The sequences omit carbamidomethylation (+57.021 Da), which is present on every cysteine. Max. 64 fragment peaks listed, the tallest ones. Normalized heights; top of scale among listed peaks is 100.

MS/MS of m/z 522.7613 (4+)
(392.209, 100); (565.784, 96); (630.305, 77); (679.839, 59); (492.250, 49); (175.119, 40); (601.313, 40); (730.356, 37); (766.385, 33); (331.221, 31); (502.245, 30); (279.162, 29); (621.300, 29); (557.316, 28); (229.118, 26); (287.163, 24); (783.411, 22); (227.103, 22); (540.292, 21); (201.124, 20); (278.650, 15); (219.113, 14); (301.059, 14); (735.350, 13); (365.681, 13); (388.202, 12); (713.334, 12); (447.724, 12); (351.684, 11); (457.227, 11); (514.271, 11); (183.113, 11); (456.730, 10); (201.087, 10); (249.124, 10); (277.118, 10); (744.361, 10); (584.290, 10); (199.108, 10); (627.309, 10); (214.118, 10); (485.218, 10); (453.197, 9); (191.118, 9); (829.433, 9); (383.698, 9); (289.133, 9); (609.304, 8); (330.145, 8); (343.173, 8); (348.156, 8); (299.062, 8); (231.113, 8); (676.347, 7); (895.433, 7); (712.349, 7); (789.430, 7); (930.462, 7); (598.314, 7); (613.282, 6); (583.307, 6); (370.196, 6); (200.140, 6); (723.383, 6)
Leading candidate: CKVNVEVEFAEPEPERR
Estimated probability: 99%
Could also be: n/a
Modified residues: only the fixed ones; Formula: C89H142N26O30S; Monoisotopic mass: 2087.0106 Da; Error: +2.6 ppm; Share of listed intensity explained: 85%; Bond coverage: 13 of 16; Neutral mass: 2087.016 Da
Explained peaks:
175.119	y1 +R
331.221	y2 +R
557.316	y4 +PE
279.162	y4^2+
783.411	y6 +PE
392.209	y6^2+
456.730	y7^2+ +E
492.250	y8^2+ +A
565.784	y9^2+ +F
630.305	y10^2+ +E
679.839	y11^2+ +V
744.361	y12^2+ +E
289.133	b2 +CK
388.202	b3 +V
502.245	b4 +N
601.313	b5 +V
730.356	b6 +E
365.681	b6^2+
540.292	y4-NH3
766.385	y6-NH3
383.698	y6-NH3^2+
895.433	y7-NH3
447.724	y7-H2O^2+
621.300	y10-H2O^2+
735.350	y12-H2O^2+
485.218	b4-NH3
583.307	b5-H2O
584.290	b5-NH3
712.349	b6-H2O
713.334	b6-NH3
191.118	FA-CO internal
199.108	EP-CO internal
201.087	AE internal
201.124	VE-CO internal
214.118	VN internal
219.113	FA internal
227.103	EP internal
229.118	VE internal
249.124	EF-CO internal
277.118	EF internal
330.145	EFA-H2O internal
348.156	EFA internal
453.197	EPEP internal
457.227	VEVE internal
609.304	PEPER internal

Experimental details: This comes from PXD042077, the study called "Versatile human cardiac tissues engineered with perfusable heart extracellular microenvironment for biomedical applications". In terms of species, the sample is from Sus scrofa domesticus. Recorded for this sample: material: decellularized heart extracellular matrix hydrogel. Enzyme: trypsin. The peptide ions were fragmented by HCD; the mass spectrometer was Q Exactive HF.